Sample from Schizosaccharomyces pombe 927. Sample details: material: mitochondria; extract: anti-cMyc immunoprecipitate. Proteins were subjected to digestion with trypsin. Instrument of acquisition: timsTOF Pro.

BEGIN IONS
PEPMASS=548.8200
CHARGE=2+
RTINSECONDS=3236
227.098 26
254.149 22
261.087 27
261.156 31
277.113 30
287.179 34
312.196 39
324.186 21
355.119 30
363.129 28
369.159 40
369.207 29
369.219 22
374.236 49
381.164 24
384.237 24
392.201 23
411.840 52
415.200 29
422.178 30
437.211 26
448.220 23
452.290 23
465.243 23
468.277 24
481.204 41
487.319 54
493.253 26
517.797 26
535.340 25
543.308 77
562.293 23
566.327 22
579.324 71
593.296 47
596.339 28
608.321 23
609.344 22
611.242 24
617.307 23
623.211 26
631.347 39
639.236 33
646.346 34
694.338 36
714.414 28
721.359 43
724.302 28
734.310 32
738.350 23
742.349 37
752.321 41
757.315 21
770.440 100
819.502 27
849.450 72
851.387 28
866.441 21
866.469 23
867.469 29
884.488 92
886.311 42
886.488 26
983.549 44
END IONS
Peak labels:
mz,ion
261.156,y2 +NK
374.236,y3 +L
487.319,y4 +I
770.440,y7 +GPE
884.488,y8 +N
983.549,y9 +V
866.469,y8-H2O
867.469,y8-NH3
593.296,b6-NH3
Best candidate: IVNGPEILNK - 99%
Calculated mass: 1095.6288 Da; Precursor mass error: -3.1 ppm; Bond coverage: 6 of 9; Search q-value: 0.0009; Protein's organism: Schizosaccharomyces pombe; Measured neutral mass: 1095.625 Da; Order not shown by the fragments: G4-E6, N9-K10